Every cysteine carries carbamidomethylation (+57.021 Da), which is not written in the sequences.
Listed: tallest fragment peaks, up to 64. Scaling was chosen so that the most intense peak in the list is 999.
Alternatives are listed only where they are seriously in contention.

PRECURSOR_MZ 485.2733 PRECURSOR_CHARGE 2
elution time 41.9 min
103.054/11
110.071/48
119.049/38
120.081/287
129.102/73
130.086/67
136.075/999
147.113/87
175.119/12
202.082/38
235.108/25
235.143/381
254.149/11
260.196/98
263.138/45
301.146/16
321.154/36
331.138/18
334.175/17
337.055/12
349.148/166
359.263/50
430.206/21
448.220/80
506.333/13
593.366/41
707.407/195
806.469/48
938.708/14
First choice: YVNSFVLK (confidence 0.99)
Elemental formula: C47H72N10O12
Matched intensity: 93%
Bond coverage: 7 of 7
Protein match: Kelch-like protein 13 (KLHL13, Q9P2N7)
Measured neutral mass: 968.532 Da
Order taken from the database: none
Fragment assignments: 120.081 imm(F); 129.102 y1-H2O; 130.086 y1-NH3; 136.075 imm(Y); 147.113 y1; 202.082 int NS; 235.108 int SF; 235.143 a2; 260.196 y2; 263.138 b2; 331.138 int NSF-H2O; 334.175 int SFV; 349.148 int NSF; 359.263 y3; 448.220 int VNSF; 506.333 y4; 593.366 y5; 707.407 y6; 806.469 y7

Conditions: The sample was sourced from Homo sapiens. Recorded for this sample: strain: HepG2; material: cells; genotype: FLAG-tagged Fam20C overexpression; extract: anti-FLAG immunoprecipitation, in-gel digest. The peptides come from proteins digested with trypsin. Instrument used: Q Exactive. Fragmentation used: HCD.